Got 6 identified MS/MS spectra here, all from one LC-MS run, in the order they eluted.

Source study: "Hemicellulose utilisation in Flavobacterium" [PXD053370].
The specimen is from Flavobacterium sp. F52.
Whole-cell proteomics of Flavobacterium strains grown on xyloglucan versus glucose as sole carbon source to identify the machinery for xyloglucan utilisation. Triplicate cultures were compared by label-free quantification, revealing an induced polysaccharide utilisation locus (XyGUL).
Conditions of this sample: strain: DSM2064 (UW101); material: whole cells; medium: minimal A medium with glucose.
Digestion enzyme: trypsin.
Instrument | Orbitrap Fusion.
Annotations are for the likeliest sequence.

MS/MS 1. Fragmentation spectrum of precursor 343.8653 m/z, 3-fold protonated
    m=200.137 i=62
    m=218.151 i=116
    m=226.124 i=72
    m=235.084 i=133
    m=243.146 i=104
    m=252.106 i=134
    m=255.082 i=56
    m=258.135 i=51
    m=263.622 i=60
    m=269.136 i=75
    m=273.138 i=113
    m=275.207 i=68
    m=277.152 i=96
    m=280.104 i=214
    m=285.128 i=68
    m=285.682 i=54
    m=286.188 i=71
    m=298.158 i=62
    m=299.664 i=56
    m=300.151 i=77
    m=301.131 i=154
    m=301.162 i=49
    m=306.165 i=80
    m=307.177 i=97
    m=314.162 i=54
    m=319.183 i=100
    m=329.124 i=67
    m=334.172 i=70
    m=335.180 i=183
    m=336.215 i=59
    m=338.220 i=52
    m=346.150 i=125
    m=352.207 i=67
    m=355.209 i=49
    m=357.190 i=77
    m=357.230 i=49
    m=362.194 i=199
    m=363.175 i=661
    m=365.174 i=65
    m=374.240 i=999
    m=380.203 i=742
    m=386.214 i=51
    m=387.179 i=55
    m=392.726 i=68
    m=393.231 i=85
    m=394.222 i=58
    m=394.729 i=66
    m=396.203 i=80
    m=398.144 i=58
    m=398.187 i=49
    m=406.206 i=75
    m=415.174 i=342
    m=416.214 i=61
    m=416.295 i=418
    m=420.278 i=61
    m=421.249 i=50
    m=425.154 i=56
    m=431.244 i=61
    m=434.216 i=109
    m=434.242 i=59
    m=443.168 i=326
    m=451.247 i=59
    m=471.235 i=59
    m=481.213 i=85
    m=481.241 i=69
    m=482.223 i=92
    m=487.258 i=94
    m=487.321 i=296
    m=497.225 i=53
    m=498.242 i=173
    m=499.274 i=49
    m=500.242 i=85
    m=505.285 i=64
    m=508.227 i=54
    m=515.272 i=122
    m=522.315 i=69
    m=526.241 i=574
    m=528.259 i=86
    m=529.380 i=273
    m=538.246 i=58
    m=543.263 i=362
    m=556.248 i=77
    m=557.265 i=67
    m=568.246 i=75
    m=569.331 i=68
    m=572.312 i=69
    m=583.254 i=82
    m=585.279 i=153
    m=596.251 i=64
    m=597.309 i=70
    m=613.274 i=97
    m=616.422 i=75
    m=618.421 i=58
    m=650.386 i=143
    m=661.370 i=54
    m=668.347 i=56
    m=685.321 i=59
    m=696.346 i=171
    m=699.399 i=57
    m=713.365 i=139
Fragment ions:
ion	m/z
y2	218.151
b2	243.146
b4-NH3++	263.622
a3	352.207
b6++	357.190
b3-H2O	362.194
b3-NH3	363.175
y4	374.240
b3	380.203
y7++	394.222
NHY internal	415.174
y8++	451.247
HYIG internal	471.235
y5	487.321
a4	515.272
b4-NH3	526.241
NHYI internal	528.259
b4	543.263
y6	650.386
b6-NH3	696.346
b6	713.365
First choice: KNHYIGVAK, 0.99
Elemental formula: C47H76N14O12
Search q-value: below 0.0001

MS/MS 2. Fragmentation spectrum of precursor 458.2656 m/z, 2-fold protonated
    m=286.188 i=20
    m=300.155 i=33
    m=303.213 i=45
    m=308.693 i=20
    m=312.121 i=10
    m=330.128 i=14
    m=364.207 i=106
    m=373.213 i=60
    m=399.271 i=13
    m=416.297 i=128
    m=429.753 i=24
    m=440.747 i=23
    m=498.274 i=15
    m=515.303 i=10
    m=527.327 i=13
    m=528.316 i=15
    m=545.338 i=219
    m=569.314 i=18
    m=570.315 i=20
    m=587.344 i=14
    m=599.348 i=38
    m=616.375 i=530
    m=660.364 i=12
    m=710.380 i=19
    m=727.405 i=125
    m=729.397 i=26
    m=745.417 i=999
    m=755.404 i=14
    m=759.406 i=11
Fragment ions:
ion	m/z
y2-NH3	286.188
b3	300.155
y2	303.213
y5++	308.693
EAE-H2O internal	312.121
EAE internal	330.128
y6-H2O++	364.207
y6++	373.213
y3-NH3	399.271
y3	416.297
y7++	429.753
y4-H2O	527.327
y4-NH3	528.316
y4	545.338
y5-NH3	599.348
y5	616.375
y6-H2O	727.405
y6	745.417
First choice: GIEAEIKR, 0.99
Elemental formula: C39H70N12O13
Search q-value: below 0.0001

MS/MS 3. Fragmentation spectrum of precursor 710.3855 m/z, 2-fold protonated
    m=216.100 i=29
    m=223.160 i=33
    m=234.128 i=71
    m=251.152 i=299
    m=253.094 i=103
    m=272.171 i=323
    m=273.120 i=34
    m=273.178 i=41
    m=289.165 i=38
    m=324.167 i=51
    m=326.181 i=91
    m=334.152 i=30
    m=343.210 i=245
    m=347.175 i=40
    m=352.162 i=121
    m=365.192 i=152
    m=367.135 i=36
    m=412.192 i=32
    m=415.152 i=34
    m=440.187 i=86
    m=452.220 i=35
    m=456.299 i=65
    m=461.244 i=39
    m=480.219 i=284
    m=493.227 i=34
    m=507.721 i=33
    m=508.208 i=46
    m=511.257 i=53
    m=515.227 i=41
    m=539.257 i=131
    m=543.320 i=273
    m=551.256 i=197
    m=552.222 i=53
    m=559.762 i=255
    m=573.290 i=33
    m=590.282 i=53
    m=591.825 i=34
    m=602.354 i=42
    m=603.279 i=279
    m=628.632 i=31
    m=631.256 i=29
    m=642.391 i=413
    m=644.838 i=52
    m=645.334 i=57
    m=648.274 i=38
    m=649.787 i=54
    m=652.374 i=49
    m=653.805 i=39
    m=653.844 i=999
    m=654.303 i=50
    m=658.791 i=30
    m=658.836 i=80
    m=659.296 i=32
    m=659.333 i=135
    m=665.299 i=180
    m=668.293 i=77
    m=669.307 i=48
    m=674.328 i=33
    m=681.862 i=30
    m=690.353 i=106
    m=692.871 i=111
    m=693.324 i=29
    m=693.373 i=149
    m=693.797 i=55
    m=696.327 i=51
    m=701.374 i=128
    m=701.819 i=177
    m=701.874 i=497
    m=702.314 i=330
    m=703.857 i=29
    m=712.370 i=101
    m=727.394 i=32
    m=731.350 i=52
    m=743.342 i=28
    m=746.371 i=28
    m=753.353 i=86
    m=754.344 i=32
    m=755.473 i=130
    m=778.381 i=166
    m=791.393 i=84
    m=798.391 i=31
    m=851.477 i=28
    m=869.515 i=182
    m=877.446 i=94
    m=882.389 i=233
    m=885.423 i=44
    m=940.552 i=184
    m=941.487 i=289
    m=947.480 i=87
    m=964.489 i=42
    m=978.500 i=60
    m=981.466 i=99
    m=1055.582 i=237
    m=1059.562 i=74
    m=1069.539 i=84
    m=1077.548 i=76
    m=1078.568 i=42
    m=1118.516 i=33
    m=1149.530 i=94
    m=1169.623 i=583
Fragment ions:
ion	m/z
b2	251.152
y3-NH3	326.181
y3	343.210
b3	365.192
HND internal	367.135
a4	452.220
b4	480.219
y5	543.320
b5	551.256
y6	642.391
y12-H2O++	644.838
y12-NH3++	645.334
b6-NH3	648.274
y12++	653.844
b6	665.299
precursor-H2O++	701.374
precursor-NH3++	701.874
y7	755.473
b7	778.381
y8	869.515
b8	877.446
y9	940.552
b9	964.489
y10	1055.582
b10-H2O	1059.562
y11	1169.623
First choice: LHNDANIVSIPAR, 0.99
Elemental formula: C61H102N20O19
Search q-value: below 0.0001

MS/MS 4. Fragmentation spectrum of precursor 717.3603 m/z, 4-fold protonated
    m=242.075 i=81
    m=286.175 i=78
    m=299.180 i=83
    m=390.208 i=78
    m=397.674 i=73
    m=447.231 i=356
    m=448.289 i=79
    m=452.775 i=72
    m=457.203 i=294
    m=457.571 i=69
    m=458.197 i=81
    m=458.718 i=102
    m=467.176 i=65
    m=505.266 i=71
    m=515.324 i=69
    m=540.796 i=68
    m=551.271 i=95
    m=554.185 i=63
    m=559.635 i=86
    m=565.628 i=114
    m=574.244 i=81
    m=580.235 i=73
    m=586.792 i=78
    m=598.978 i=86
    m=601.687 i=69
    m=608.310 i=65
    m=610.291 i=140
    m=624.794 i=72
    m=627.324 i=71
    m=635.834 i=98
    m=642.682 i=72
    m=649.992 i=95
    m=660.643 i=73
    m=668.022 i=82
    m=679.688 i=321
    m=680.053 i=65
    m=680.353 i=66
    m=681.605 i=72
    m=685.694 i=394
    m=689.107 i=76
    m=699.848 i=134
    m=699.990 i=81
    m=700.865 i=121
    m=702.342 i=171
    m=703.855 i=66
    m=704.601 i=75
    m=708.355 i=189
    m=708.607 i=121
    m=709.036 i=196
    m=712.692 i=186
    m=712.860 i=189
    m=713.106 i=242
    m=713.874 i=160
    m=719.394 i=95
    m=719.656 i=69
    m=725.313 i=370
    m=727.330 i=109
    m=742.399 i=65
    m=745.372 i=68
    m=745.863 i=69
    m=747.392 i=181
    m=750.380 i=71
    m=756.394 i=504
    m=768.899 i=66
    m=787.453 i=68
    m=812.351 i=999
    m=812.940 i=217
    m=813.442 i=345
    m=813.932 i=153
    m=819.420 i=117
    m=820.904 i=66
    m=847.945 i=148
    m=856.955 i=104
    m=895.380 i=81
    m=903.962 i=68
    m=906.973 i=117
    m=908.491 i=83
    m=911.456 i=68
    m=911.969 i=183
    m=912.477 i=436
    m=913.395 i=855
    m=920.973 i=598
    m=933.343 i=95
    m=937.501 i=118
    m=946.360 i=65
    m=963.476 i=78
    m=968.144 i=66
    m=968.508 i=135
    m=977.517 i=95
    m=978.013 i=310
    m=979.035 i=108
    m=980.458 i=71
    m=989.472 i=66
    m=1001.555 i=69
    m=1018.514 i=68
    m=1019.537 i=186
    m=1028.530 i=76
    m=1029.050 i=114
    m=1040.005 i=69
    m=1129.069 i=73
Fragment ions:
ion	m/z
y3	390.208
y7-H2O++	397.674
y4	447.231
y8++	457.203
TSDY internal	467.176
y5	610.291
b17+++	685.694
b11++	699.848
precursor-H2O++++	712.860
precursor-NH3++++	713.106
y6	725.313
b12-H2O++	747.392
b12++	756.394
y7	812.351
b13++	812.940
b13++ M+1	813.442
b14-NH3++	847.945
y8-H2O	895.380
b15-H2O++	911.969
y8	913.395
b15++	920.973
b16-H2O++	968.508
b16++	977.517
b17-NH3++	1019.537
b19++	1129.069
First choice: EKWILDRNDVEILSEITSDYGQSR, 0.90
Elemental formula: C124H196N34O44
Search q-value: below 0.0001

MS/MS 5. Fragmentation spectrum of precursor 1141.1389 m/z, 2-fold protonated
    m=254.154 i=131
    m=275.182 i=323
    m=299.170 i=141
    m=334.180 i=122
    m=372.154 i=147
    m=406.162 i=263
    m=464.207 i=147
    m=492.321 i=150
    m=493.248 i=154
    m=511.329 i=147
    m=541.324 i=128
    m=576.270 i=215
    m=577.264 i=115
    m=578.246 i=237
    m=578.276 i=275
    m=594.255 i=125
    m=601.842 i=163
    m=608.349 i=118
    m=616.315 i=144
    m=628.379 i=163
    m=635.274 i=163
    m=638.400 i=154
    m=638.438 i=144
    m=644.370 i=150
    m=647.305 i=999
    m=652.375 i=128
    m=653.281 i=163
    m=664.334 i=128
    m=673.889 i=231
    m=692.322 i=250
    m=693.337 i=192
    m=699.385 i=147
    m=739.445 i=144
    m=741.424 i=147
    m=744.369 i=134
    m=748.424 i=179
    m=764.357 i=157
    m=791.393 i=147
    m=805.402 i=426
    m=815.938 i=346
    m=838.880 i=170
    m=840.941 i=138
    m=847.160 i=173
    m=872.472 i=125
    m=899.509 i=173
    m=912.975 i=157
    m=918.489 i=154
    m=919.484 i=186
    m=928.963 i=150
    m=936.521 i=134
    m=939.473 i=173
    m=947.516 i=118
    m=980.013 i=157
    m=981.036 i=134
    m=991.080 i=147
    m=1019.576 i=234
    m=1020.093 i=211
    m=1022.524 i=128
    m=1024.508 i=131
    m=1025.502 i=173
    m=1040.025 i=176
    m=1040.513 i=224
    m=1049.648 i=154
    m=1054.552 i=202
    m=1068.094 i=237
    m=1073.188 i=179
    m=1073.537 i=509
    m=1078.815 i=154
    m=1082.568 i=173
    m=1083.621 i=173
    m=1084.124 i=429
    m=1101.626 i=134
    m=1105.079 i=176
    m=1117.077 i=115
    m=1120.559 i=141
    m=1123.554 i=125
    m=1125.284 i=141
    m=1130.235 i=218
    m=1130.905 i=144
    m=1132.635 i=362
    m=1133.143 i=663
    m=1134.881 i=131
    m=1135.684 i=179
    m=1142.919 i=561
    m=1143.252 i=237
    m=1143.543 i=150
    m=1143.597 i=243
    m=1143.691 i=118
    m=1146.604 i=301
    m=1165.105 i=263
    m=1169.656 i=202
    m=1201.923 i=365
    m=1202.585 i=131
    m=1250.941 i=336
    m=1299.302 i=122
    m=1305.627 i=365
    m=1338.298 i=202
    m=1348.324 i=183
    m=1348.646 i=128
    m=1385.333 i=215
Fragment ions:
ion	m/z
b4	464.207
y5	638.400
y12-NH3++	673.889
b6	692.322
b7	805.402
b8	918.489
b17++	947.516
y17++	991.080
y18++	1019.576
b19++	1068.094
y19++	1083.621
y19++ M+1	1084.124
precursor-NH3++	1132.635
precursor-NH3++ M+1	1133.143
y10	1135.684
b10	1146.604
First choice: DKGYEVLLLDSPIISHLIQK, 0.99
Elemental formula: C105H173N25O31
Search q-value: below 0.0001

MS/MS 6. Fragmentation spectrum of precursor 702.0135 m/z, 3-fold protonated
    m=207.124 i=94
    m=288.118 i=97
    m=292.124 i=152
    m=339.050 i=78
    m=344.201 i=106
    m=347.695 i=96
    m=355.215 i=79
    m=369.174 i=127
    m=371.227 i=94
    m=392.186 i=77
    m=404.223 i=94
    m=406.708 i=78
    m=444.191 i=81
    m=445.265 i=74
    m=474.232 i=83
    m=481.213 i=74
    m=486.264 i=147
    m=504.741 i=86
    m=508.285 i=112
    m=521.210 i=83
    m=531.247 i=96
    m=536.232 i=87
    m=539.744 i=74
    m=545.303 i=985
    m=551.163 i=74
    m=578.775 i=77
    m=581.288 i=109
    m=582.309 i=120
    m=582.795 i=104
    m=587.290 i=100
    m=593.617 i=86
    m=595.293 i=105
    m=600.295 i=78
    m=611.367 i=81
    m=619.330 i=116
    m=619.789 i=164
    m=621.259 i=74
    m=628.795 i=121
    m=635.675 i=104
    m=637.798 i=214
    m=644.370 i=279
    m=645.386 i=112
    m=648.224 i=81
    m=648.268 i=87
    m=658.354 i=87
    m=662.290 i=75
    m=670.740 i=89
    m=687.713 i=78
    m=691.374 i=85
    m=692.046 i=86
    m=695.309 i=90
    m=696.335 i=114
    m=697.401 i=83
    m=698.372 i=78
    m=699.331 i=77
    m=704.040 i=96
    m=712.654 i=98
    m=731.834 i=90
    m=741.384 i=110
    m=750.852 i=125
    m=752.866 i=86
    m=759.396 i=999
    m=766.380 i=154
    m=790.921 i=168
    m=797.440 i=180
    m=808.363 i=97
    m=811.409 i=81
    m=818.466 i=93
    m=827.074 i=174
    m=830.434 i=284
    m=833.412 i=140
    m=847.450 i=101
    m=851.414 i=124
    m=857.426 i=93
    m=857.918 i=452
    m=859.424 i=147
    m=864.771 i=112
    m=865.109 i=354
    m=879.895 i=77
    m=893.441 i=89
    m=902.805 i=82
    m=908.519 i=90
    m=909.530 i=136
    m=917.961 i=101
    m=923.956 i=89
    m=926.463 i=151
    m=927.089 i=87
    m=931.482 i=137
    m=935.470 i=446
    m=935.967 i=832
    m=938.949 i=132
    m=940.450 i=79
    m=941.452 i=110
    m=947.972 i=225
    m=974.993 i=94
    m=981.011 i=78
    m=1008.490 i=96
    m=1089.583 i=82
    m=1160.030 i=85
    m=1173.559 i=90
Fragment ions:
ion	m/z
GET internal	288.118
b3	292.124
GVTI internal	371.227
b5-H2O	474.232
y5	545.303
y12-H2O++	578.775
b12++	587.290
b13-H2O++	628.795
b13++	637.798
y6	644.370
precursor-NH3+++	696.335
y7-H2O	741.384
y7	759.396
b8-H2O	811.409
y8	830.434
y17++	857.426
y19-H2O++	926.463
y9	931.482
y19++	935.470
y19++ M+1	935.967
b12	1173.559
First choice: SFGVTIHSTGGETADVGDVVR, 0.90
Elemental formula: C89H142N26O33
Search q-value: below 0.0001